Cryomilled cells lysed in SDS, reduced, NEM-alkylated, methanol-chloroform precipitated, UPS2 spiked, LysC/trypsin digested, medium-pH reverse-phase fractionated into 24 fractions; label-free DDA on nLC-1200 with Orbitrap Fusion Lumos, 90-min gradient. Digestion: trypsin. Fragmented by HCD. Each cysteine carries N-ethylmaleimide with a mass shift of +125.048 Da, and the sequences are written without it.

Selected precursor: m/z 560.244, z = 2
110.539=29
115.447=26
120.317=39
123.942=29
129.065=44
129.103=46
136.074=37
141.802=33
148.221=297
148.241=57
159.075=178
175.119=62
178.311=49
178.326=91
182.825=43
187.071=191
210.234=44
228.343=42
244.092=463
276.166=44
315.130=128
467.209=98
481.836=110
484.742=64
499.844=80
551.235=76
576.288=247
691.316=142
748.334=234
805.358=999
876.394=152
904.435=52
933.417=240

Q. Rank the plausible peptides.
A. DAGAGGDGGWTR (confident)

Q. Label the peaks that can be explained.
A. 805.358: y8; 244.092: b3; 576.288: y5; 933.417: y10; 748.334: y7; 187.071: b2; 159.075: a2; 876.394: y9; 691.316: y6; 315.130: b4; 467.209: y10 2+; 551.235: precursor-H2O 2+; 175.119: y1; 129.065: int AG; 276.166: y2